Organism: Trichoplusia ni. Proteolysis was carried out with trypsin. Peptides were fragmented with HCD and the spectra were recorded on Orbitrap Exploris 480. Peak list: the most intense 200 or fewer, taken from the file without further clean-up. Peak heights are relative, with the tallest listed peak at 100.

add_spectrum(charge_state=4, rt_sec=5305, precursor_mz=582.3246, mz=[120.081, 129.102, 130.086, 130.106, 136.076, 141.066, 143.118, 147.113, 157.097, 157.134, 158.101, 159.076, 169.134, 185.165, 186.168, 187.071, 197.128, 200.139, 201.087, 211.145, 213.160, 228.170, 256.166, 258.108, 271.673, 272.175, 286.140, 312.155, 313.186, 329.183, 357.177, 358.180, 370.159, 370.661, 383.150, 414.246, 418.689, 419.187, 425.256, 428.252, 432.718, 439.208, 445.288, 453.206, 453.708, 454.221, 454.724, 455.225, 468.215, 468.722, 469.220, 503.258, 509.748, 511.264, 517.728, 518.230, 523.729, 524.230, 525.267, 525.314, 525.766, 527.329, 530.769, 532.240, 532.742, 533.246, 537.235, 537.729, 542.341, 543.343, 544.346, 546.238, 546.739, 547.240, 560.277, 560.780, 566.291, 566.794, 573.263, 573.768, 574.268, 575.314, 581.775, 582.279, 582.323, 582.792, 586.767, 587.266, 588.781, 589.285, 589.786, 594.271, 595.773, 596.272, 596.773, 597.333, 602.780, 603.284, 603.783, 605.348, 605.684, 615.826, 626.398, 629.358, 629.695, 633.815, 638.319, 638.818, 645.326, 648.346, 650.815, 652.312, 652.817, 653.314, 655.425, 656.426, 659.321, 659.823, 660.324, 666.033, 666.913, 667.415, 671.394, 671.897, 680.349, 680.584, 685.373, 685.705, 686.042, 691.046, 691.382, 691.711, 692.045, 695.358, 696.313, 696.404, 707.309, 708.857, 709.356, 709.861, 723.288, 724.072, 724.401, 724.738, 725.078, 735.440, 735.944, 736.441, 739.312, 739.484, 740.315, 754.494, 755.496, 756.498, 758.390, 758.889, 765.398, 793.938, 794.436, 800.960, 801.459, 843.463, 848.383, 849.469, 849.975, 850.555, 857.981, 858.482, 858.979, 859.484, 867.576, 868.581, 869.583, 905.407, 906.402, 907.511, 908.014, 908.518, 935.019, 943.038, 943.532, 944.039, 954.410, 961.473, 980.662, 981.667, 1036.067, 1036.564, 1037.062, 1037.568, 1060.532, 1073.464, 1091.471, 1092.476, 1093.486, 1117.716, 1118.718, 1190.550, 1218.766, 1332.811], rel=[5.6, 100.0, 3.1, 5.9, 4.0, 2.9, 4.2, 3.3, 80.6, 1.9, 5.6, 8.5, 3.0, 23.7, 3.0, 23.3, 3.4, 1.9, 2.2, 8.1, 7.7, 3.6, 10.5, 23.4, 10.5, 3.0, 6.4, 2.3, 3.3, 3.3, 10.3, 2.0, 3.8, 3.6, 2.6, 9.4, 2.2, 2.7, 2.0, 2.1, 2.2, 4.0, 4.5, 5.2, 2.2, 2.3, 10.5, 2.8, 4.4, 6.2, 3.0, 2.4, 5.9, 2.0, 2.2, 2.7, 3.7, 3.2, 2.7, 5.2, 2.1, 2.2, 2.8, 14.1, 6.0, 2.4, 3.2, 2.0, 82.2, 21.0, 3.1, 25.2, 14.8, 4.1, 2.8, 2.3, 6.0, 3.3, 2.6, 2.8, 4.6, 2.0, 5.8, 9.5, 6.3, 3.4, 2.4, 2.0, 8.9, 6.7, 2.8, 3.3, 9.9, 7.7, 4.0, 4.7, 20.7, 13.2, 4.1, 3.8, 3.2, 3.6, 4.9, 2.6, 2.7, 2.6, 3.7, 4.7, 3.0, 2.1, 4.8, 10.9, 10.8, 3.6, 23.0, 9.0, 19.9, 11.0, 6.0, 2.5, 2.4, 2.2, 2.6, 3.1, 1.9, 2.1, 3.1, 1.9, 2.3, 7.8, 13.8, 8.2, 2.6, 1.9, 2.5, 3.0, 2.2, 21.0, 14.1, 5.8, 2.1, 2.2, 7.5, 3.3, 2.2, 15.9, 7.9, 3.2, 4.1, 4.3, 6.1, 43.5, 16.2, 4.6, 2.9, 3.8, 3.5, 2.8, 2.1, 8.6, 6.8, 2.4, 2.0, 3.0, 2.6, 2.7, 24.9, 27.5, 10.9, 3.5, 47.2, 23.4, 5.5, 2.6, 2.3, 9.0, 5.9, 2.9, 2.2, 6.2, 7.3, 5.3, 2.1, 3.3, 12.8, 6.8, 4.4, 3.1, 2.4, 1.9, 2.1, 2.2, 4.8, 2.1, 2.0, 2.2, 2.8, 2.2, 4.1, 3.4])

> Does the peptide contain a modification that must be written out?
Yes, it is modified: carbamylation on the N-terminus.

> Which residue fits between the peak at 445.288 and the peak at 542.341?
That is a gap of 97.053, so it matches proline (P) (residue mass 97.053).

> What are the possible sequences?
[Carbamyl]-LVGEAVNMHNTHIIVIPAARK
Reliability: 85%

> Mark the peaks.
129.102 a1 | 542.341 y5 | 157.097 b1 | 867.576 y8 | 754.494 y7 | 858.482 y15²⁺ M+1 | 857.981 y15²⁺ | 185.165 int IV-CO | 868.581 y8 M+1 | 258.108 int GEA | 187.071 int GE | 655.425 y6 | 543.343 y5 M+1 | 755.496 y7 M+1 | 735.440 y13²⁺ | 691.382 y19³⁺ M+1 | 980.662 y9 | 858.979 y15²⁺ M+2 | 271.673 y5²⁺ | 256.166 b2 | 357.177 int VGEA | 907.511 y16²⁺ | 656.426 y6 M+1 | 800.960 y14²⁺ | 159.076 int GE-CO | 691.711 y19³⁺ M+2 | 211.145 int IP | 735.944 y13²⁺ M+1 | 691.046 y19³⁺ | 213.160 int IV | 943.532 y17²⁺ M+1 | 801.459 y14²⁺ M+1 | 981.667 y9 M+1 | 286.140 int VGE | 582.323 prec⁴⁺ | 943.038 y17²⁺ | 908.014 y16²⁺ M+1 | 130.106 a1 M+1 | 158.101 b1 M+1 | 869.583 y8 M+2 | 944.039 y17²⁺ M+2 | 525.314 y5-NH3 | 756.498 y7 M+2 | 445.288 y4 | 1036.067 y19²⁺ | 1218.766 y11 | 605.348 y16³⁺ | 228.170 a2 | 859.484 y15²⁺ M+3 | 1332.811 y12 | 313.186 b3 | 147.113 y1 | 736.441 y13²⁺ M+2 | 605.684 y16³⁺ M+1 | 1036.564 y19²⁺ M+1 | 544.346 y5 M+2 | 130.086 y1-NH3 | 186.168 int IV-CO M+1 | 272.175 y5²⁺ M+1 | 849.469 y15-NH3²⁺ | 908.518 y16²⁺ M+2 | 1118.718 y10 M+1 | 850.555 y8-NH3 | 849.975 y15-NH3²⁺ M+1 | 692.045 y19³⁺ M+3 | 383.150 int NMH | 666.913 y12²⁺ | 1037.062 y19²⁺ M+2 | 724.072 y20³⁺ | 1117.716 y10 | 667.415 y12²⁺ M+1 | 201.087 int EA | 358.180 int VGEA M+1 | 1037.568 y19²⁺ M+3

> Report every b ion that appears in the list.
b1, b2 and b3.

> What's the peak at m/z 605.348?
What appears at m/z 605.348 is y16³⁺, namely the last 16 residues (VNMHNTHIIVIPAARK), charge 3+.

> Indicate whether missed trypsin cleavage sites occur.
Cleavage was missed after R20, for a total of 1.